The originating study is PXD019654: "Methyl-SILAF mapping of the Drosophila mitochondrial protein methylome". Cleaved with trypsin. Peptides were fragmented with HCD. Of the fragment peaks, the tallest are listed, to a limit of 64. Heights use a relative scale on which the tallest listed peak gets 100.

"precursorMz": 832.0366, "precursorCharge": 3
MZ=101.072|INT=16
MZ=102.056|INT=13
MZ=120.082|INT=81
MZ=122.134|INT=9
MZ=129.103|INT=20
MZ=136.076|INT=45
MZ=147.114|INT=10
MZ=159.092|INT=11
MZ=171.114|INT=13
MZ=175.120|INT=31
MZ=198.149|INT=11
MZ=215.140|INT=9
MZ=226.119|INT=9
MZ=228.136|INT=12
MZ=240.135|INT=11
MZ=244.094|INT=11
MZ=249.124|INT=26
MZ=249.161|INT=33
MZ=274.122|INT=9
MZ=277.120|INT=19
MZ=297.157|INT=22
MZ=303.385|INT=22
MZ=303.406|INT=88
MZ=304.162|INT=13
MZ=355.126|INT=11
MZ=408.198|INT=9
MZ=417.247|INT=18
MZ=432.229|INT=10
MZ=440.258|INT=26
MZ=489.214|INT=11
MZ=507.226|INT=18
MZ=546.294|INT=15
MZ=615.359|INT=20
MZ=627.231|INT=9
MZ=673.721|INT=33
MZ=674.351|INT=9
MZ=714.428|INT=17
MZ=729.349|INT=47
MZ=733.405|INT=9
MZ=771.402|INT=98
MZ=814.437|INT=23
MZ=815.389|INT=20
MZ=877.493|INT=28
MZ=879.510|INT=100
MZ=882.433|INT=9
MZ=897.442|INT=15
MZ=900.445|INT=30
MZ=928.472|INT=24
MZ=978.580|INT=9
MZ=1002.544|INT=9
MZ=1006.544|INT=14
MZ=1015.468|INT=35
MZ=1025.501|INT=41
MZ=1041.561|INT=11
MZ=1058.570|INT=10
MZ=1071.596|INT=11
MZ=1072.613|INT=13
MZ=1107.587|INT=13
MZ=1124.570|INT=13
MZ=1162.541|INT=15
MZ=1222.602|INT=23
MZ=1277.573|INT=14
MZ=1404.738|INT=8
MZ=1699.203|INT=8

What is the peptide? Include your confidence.
EFFTYSANEQDFDEPQELER
Match probability: 90%
Competing matches: none in contention

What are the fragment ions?
771.402: y_6, 120.082: imm. F, 136.076: imm. Y, 1015.468: y_8, 175.120: y_1, 900.445: y_7, 249.124: a_2, 277.120: b_2, 507.226: b_4-H2O, 417.247: y_3, 101.072: imm. Q, 546.294: y_4, 1162.541: y_9, 1277.573: y_10, 304.162: y_2, 102.056: a_1, 882.433: y_7-H2O, 674.351: y_5
Another precursor seems to contribute: KETSTNPGIITQDTEYVNNVLR, charge 3, m/z 831.43; its peaks: 615.359: y_5, 714.428: y_6, 815.389: b_8, 877.493: y_7, 928.472: b_9, 1041.561: b_10, 1107.587: y_9